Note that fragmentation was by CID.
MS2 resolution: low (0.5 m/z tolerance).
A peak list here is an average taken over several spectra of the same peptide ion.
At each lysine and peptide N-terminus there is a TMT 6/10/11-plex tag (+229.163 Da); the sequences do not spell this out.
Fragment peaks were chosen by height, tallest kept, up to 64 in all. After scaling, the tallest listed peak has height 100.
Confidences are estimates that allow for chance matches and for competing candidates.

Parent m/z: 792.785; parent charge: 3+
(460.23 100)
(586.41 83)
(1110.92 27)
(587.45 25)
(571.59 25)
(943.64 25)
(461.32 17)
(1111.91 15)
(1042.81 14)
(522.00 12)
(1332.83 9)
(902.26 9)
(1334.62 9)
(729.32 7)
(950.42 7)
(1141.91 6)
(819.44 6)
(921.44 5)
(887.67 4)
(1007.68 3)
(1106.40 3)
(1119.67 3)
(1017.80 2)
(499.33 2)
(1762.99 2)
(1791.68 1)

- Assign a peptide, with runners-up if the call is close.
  {"DDPDFTWEVVKPLK": "almost certain"}

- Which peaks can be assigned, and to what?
  586.41 [y3 +PLK]; 943.64 [y4 +K]; 1042.81 [y5 +V]; 522.00 [y5++]; 1141.91 [y6 +V]; 571.59 [y6++]; 729.32 [y8++ +WE]; 460.23 [b2 +DD]; 819.44 [b5 +PDF]; 1106.40 [b7 +TW]; 1334.62 [b9 +EV]; 1007.68 [y13-H2O++]; 461.32 [b2 isotope]; 587.45 [y3 isotope]

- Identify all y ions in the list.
  y3, y4, y5, y6 and y8.

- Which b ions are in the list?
  b2, b5, b7 and b9.

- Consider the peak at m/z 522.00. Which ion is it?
  The ion at m/z 522.00 is y5++, corresponding to the last 5 residues (VKPLK), charge 2+.